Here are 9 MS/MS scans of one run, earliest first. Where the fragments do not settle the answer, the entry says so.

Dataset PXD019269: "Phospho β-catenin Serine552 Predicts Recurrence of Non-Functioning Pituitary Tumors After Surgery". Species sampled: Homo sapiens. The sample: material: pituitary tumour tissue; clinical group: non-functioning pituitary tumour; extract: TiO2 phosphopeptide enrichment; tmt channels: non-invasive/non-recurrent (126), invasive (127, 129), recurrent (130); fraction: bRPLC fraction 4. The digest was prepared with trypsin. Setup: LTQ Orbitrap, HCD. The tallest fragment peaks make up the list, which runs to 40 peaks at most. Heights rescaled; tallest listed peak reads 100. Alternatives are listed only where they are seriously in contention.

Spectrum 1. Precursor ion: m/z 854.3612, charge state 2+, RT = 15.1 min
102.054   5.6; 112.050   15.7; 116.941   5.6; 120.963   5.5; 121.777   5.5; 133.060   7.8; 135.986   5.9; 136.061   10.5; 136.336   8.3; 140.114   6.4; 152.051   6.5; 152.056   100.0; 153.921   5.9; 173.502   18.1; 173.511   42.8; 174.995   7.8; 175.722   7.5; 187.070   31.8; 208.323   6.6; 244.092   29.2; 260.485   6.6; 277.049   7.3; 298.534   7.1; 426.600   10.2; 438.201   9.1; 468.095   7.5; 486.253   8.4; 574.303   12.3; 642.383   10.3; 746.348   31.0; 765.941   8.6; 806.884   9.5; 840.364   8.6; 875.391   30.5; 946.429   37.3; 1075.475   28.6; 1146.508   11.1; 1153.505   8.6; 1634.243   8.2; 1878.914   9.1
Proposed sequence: (tmt)-DTQGDEAEAGEGGEN
Chance of being right: 99%
Peak identities:
946.429,b7
746.348,b5
875.391,b6
244.092,y2-H2O
1075.475,b8
574.303,b3
1146.508,b9
133.060,y1
102.054,immonium E

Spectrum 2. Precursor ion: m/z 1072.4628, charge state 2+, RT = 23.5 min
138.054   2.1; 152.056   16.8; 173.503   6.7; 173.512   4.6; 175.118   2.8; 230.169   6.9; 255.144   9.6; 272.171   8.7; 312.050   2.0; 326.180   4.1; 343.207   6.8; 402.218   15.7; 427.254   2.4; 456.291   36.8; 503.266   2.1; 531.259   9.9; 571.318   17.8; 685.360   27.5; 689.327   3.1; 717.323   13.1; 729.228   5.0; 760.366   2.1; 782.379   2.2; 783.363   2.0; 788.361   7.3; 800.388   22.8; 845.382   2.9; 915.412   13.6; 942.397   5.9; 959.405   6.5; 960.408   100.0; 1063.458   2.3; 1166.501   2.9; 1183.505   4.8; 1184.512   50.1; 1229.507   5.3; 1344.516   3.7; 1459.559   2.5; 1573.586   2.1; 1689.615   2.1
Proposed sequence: (tmt)-GDEGEAGDPGDDN(deam)NDIAPR
Chance of being right: 95%
Peak identities:
960.408,b8
1184.512,y11
456.291,y4
685.360,y6
800.388,y7
571.318,y5
402.218,b2
915.412,y8
717.323,b5
531.259,b3
255.144,y2-NH3
272.171,y2
788.361,b6
230.169,intact tag
343.207,y3
942.397,b8-H2O
1229.507,b11
326.180,y3-NH3
689.327,a5
1166.501,y11-H2O
845.382,b7
175.118,y1
1459.559,b13
1063.458,precursor-H2O++
782.379,y7-H2O
760.366,a6
503.266,a3
783.363,y7-NH3

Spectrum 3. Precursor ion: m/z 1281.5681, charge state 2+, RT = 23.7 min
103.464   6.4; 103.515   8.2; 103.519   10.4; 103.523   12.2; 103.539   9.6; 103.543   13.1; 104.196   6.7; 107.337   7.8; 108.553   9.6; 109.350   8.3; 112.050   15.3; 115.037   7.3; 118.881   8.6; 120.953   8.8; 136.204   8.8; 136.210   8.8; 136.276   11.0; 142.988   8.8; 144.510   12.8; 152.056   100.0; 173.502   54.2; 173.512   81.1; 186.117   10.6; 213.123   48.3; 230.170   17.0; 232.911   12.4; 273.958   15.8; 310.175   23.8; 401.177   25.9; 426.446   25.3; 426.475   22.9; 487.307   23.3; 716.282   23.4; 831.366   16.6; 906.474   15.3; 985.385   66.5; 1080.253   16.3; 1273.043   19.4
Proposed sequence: REDEGEPGDEGQLEDEGSQEK(tmt)
Chance of being right: 60%
Peak identities:
985.385,b9
401.177,b3
716.282,b6
487.307,y2-H2O
1273.043,precursor-NH3++
230.170,intact tag
906.474,y6

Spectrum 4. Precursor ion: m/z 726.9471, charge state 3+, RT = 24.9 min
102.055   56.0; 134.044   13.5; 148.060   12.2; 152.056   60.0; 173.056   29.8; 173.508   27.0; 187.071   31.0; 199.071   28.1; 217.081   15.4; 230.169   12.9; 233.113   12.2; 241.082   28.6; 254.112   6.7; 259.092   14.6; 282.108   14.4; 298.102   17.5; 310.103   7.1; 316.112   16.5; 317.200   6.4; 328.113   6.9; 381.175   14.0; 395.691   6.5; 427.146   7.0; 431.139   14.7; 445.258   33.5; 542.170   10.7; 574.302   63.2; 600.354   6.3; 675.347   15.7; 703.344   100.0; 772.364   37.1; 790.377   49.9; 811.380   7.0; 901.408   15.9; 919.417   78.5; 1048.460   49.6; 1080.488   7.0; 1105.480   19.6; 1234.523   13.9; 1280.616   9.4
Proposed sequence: (tmt)-SQEESEEGEEDATS(ph)EVD
Chance of being right: 60%
Next best: (tmt)-SQEESEEGEEDAT(ph)SEVD 40%
Same sequence; the site is what is uncertain.
Peak identities (first sequence):
703.344,b4
919.417,b6
574.302,b3
102.055,immonium E
790.377,b5
1048.460,b7
772.364,b5-H2O
445.258,b2
187.071,internal-EG
241.082,internal-EE-H2O
199.071,internal-ES-H2O
1105.480,b8
298.102,internal-EEG-H2O
316.112,internal-EEG
901.408,b6-H2O
675.347,a4
217.081,internal-ES
431.139,internal-GEED
259.092,internal-EE
1234.523,b9
134.044,y1
230.169,intact tag
233.113,y2
317.200,b1

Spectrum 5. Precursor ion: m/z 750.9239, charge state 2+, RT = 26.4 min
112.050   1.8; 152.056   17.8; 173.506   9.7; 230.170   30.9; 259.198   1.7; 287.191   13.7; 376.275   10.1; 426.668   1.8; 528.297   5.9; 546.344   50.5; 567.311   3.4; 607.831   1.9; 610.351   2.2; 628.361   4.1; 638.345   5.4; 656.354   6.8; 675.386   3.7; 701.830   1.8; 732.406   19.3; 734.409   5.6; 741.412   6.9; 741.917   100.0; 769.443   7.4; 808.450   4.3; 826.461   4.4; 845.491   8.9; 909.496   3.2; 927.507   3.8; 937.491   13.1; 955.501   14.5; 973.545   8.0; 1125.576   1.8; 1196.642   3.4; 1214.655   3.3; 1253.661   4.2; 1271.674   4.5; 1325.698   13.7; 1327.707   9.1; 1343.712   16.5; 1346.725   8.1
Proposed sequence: (tmt)-GP(ox)QGALGEP(ox)GK(tmt)
Chance of being right: 75%
Peak identities:
741.917,precursor-H2O++
546.344,y3
230.170,intact tag
732.406,y5
955.501,b8
287.191,b1
937.491,b8-H2O
376.275,y1
845.491,y6
973.545,y8
769.443,b6
656.354,b5
528.297,b3
638.345,b5-H2O
826.461,b7
808.450,b7-H2O
628.361,a5
927.507,a8
675.386,y4
567.311,b4-H2O
1196.642,y10-H2O
1214.655,y10
607.831,y10++
1125.576,b10
259.198,a1

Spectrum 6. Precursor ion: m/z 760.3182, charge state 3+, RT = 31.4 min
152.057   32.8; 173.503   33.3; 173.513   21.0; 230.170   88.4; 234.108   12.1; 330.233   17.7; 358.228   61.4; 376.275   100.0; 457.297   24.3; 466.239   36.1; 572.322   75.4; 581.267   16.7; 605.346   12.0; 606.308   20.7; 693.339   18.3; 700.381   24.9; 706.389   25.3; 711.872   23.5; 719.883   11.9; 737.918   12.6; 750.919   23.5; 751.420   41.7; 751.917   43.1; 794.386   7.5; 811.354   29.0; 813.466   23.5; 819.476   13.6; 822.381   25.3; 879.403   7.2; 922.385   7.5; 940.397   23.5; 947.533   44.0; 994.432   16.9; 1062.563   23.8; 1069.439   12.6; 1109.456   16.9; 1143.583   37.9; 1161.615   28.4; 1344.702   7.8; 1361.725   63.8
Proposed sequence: (tmt)-FNDSEGDDTEETEDYRQ
Chance of being right: 99%
Peak identities:
230.170,intact tag
466.239,y3
811.354,y6
822.381,b5
940.397,y7
606.308,b3
693.339,b4
1109.456,b8
994.432,b7
581.267,y4
1069.439,y8
922.385,y7-H2O
794.386,a5
879.403,b6

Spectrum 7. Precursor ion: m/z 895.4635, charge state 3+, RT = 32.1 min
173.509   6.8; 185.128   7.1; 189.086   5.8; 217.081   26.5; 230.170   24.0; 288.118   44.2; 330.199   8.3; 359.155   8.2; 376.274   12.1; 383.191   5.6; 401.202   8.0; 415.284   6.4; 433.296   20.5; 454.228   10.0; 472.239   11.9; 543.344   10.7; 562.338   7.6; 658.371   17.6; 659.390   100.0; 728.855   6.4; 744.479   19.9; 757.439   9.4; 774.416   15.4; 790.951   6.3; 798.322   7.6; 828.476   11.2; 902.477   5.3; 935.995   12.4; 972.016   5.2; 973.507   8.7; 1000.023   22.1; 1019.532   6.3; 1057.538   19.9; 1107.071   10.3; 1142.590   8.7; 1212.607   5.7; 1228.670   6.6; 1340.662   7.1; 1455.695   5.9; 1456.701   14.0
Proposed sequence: SEALAVDGAGK(tmt)PGAEEAQDPEGK(tmt)
Chance of being right: 99%
Peak identities:
659.390,y4
288.118,b3
217.081,b2
230.170,intact tag
1000.023,y16++
433.296,y2
1057.538,y17++
774.416,y5
1456.701,y12
935.995,y14++
376.274,y1
472.239,b5
543.344,internal-GAGK(tmt)
1107.071,y18++
454.228,b5-H2O
973.507,y7
1142.590,y19++
330.199,y4++
401.202,b4
562.338,y3
185.128,internal-AL
1228.670,b11
728.855,y12++
415.284,y2-H2O
189.086,a2
383.191,b4-H2O
902.477,y6

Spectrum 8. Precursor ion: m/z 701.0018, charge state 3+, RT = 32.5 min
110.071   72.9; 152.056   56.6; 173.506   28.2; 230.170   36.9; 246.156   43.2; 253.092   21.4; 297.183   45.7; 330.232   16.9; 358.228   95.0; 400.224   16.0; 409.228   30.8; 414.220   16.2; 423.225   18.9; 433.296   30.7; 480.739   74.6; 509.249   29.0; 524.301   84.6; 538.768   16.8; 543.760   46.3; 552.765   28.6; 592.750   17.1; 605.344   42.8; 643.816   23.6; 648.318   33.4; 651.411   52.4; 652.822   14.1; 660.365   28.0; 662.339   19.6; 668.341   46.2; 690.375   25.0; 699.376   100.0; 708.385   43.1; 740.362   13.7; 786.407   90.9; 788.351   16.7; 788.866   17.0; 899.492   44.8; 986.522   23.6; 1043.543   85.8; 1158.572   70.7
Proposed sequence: (tmt)-QPS(ph)PSHDGSLSPLQDRA
Chance of being right: 99%
Peak identities:
699.376,y6
358.228,b1
786.407,y7
1043.543,y10
524.301,b3-H3PO4
480.739,b7-H3PO4++
110.071,immonium H
1158.572,y11
668.341,precursor-H3PO4+++
899.492,y8
246.156,y2
708.385,b5-H3PO4
230.170,intact tag
648.318,y12++
509.249,b8-H3PO4++
552.765,b9-H3PO4++
986.522,y9
253.092,internal-HD
423.225,b6-H3PO4++
592.750,b9-H2O++
330.232,a1
788.351,b5-H2O
652.822,b11-H3PO4++
740.362,y14++

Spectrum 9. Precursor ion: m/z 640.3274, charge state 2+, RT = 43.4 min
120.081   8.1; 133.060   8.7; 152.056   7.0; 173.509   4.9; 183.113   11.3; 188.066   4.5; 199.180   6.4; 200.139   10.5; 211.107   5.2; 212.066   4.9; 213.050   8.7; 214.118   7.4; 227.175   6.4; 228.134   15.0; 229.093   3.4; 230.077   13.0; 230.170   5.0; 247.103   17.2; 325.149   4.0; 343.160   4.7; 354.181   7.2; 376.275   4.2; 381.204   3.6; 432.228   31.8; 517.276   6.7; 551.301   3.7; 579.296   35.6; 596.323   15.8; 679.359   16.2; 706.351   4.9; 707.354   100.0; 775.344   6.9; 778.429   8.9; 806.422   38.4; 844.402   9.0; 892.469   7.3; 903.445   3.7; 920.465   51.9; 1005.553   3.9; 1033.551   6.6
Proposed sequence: (tmt)-SDFQVNLNN
Chance of being right: 99%
Peak identities:
707.354,b4
920.465,b6
806.422,b5
579.296,b3
432.228,b2
247.103,y2
679.359,a4
228.134,internal-QV
230.077,y2-NH3
200.139,internal-QV-CO
778.429,a5
133.060,y1
120.081,immonium F
214.118,internal-VN
892.469,a6
1033.551,b7
230.170,intact tag
343.160,y3-NH3
1005.553,a7
903.445,b6-NH3
551.301,a3
229.093,y2-H2O